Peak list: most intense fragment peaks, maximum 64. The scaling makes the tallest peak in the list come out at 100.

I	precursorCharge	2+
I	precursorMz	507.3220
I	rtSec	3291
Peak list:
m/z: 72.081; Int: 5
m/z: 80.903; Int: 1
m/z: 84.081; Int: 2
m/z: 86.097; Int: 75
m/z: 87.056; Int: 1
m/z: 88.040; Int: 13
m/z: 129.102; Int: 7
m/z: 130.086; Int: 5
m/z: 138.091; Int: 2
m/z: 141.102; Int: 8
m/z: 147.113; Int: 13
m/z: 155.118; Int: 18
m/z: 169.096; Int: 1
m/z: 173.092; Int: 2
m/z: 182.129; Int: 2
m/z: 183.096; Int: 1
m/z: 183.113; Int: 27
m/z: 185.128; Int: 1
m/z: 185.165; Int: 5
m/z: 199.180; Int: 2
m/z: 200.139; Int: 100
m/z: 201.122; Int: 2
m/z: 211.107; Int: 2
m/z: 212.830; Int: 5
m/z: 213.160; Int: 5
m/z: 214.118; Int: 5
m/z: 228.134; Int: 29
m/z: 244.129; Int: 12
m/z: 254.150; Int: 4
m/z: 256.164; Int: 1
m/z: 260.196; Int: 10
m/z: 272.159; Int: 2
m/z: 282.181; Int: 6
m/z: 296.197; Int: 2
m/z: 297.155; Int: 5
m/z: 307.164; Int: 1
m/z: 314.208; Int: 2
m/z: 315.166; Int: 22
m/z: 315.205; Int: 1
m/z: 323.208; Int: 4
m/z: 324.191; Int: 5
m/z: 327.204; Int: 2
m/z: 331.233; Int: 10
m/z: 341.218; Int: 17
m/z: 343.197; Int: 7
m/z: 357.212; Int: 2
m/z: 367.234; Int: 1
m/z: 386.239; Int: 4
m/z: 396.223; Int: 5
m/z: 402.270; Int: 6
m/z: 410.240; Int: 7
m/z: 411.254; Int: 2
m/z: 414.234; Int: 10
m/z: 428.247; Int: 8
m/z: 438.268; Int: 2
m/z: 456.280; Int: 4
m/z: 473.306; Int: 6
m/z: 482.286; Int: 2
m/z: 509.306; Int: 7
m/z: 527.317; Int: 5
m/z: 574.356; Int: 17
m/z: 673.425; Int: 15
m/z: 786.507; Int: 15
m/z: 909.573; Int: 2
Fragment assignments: 72.081 V immonium, 84.081 K-NH3 immonium, 86.097 L/I immonium, 87.056 a1, 129.102 y1-H2O, 130.086 y1-NH3, 147.113 y1, 173.092 int. TA, 183.113 int. VT-H2O, 185.128 int. AI, 185.165 int. LV-CO, 200.139 a2, 201.122 int. VT, 211.107 b2-NH3, 213.160 int. LV, 214.118 int. AAA, 228.134 b2, 244.129 int. TAA, 254.150 int. VTA-H2O, 256.164 int. AAI, 260.196 y2, 272.159 int. VTA, 314.208 y3-NH3, 315.166 int. TAAA, 323.208 b3-H2O, 324.191 b3-NH3, 327.204 int. AAAI, 331.233 y3, 341.218 b3, 343.197 int. VTAA, 402.270 y4, 456.280 y5-NH3, 473.306 y5, 574.356 y6, 673.425 y7, 786.507 y8
Best match: NLLVTAAAIK (confidence 99%)
Formula: C46H84N12O13
Monoisotopic mass: 1012.6281 Da
Cleavages seen: 8 of 9
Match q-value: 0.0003
Measured neutral mass: 1012.629 Da
Order not fixed by the main ion series: N1-L2

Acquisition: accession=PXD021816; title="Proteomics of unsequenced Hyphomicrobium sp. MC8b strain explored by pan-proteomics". The sample under study is from Hyphomicrobium sp. MC8b. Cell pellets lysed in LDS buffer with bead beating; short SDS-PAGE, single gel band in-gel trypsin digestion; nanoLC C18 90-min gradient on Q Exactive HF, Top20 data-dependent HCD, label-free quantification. Experimental condition: strain: MC8b; material: cells; medium: mineral minimal medium; time: exponential phase; genome: PRJEB40967. The peptides come from proteins digested with trypsin. Mass spectrometer used: Q Exactive HF.